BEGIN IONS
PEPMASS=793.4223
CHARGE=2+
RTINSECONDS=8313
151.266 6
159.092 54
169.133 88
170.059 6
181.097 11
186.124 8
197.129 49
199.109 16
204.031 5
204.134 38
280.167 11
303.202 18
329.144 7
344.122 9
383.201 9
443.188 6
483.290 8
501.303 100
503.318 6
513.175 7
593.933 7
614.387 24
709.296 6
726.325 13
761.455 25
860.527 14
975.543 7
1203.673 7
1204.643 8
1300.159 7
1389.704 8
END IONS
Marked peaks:
W immonium: 159.092
a2: 169.133
int PT-H2O: 181.097
y2-H2O: 186.124
b2: 197.129
int PT: 199.109
y2: 204.134
y3: 303.202
int NDV: 329.144
int NND: 344.122
int NNDV: 443.188
y5-H2O: 483.290
y5: 501.303
y6: 614.387
b6-NH3: 709.296
b6: 726.325
y7: 761.455
y8: 860.527
y9: 975.543
y12: 1389.704
Best match: PVWNNDVFLPTVGK
Reliability: firm
PTMs: none; Theoretical neutral mass: 1584.8300 Da; Protein: Malate dehydrogenase (mdh, Q1LKG0); Position in protein: 213-226; Precursor neutral mass: 1584.830 Da; Peptide ends: one end was not made by the enzyme; Order taken from the database: P1-V2, W3-N5, P10-T11, G13-K14

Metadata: Sample organism: Cupriavidus metallidurans CH34. The sample: medium: Tris-buffered mineral salt medium with sodium gluconate. Proteolysis: trypsin. Instrument and fragmentation method: Orbitrap Exploris 480, HCD.